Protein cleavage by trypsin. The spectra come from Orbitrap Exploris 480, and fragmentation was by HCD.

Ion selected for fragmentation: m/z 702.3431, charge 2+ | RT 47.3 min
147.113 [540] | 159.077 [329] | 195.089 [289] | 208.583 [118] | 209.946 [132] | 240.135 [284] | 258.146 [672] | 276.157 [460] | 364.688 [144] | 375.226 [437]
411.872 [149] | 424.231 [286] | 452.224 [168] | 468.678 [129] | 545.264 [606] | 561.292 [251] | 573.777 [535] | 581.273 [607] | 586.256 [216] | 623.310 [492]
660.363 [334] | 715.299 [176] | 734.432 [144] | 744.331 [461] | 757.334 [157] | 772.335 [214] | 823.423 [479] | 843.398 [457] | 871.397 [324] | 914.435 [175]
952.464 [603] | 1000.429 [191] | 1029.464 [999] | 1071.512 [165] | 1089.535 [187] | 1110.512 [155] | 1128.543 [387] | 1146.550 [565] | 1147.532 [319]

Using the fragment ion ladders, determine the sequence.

Precursor (2+) at m/z 702.3431: neutral mass 1402.672 Da.

Reading from the C-terminal end, the y series starts at water plus a proton (19.018):
y1 147.113: +128.095 = K
y2 276.157: +129.044 = E
y3 375.226: +99.069 = V
y? 561.292: +186.066 = a gap that could be W, or A + D, or E + G
y? 660.363: +99.071 = V
y? 823.423: +163.060 = Y
y? 952.464: +129.041 = E
y? 1089.535: +137.071 = H
y? 1146.550: +57.015 = G
From the end of the y ladder to the whole peptide (MH+): 257.13 = a gap that could be A + W, or E + K, or R + T

Series: b; read from: N-terminus; start: a proton (1.007):
b2 159.077: +158.070 = a gap that could be A + S, or G + T
b3 258.146: +99.069 = V
b5 452.224: +194.078 = a gap that could be G + H
b6 581.273: +129.049 = E
b7 744.331: +163.058 = Y
b8 843.398: +99.067 = V
b9 914.435: +71.037 = A
b10 1029.464: +115.029 = D
b11 1128.543: +99.079 = V
Subtract the last b ion from the whole peptide (MH+, less water): 257.13 = a gap that could be A + W, or E + K

Combined: (158.070 Da)VGHEYVADVEK. These steps give only the mass of each gap.

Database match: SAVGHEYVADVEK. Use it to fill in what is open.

- SA: calculated 158.069, observed 158.070
Peptide mass: 1402.673 Da (calculated).

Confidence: almost certain
Peak assignments: y1 at 147.113, y2 at 276.157, y3 at 375.226, y5 at 561.292, y6 at 660.363, y7 at 823.423, y8 at 952.464, y9 at 1089.535, y9^2+ at 545.264, y10 at 1146.550, y10^2+ at 573.777, y11^2+ at 623.310, b2 at 159.077, b3 at 258.146, b5 at 452.224, b6 at 581.273, b7 at 744.331, b8 at 843.398, b9 at 914.435, b10 at 1029.464, b11 at 1128.543, y9-H2O at 1071.512, b3-H2O at 240.135, b11-H2O at 1110.512, a5 at 424.231, internal-GH at 195.089